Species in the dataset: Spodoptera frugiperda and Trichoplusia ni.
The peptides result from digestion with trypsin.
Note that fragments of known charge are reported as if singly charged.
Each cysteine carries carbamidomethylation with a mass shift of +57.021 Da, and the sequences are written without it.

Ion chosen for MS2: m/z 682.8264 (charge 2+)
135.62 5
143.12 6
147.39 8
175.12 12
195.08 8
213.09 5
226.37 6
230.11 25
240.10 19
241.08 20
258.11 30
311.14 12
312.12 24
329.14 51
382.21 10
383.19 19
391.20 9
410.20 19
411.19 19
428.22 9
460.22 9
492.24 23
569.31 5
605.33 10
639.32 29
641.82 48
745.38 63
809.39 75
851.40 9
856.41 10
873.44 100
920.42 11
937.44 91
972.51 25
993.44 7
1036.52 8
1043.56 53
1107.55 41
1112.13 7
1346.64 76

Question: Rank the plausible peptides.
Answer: QEAVQGM[Oxidation]LTSER
How sure: 99%

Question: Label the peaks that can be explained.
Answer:
y1	175.12
a2	230.11
b2-18	240.10
b2-17	241.08
b2	258.11
b3-18	311.14
b3-17	312.12
b3	329.14
y3	391.20
b4-18	410.20
b4-17	411.19
b4	428.22
y8-18^2	460.22
y4	492.24
y5	605.33
y7-64	745.38
y7	809.39
y8-64	873.44
y8-17	920.42
y8	937.44
y9-64	972.51
y9	1036.52
y10-64	1043.56
y10	1107.55

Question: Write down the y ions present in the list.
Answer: y1, y3, y4, y5, y7, y8, y9 and y10.

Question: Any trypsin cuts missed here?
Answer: No missed cleavages.

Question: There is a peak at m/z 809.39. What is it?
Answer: The ion y7 gives the peak at m/z 809.39; it corresponds to the last 7 residues (GMLTSER), charge 1+.